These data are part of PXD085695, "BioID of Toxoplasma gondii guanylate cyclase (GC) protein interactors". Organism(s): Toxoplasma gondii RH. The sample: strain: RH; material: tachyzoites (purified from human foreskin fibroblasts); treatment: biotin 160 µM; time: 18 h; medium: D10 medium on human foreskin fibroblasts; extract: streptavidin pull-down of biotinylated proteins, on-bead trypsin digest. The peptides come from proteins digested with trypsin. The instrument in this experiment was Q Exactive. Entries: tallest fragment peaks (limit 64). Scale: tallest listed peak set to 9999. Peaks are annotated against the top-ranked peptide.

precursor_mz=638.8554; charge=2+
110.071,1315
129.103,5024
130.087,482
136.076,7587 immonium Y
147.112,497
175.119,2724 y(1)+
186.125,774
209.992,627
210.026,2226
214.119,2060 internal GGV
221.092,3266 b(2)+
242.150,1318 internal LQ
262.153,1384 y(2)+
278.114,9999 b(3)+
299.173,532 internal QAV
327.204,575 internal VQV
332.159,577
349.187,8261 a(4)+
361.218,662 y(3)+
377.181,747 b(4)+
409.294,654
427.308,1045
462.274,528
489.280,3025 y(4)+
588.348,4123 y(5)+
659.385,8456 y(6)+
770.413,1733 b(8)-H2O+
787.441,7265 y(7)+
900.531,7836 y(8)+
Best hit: YGGVLQAVQVSR
Match confidence: 99%
Modified residues: none; Chemical formula: C56H93N17O17; Mass error: +2.1 ppm; Explained intensity: 84%; Taxon: Toxoplasma gondii; Measured neutral mass: 1275.696 Da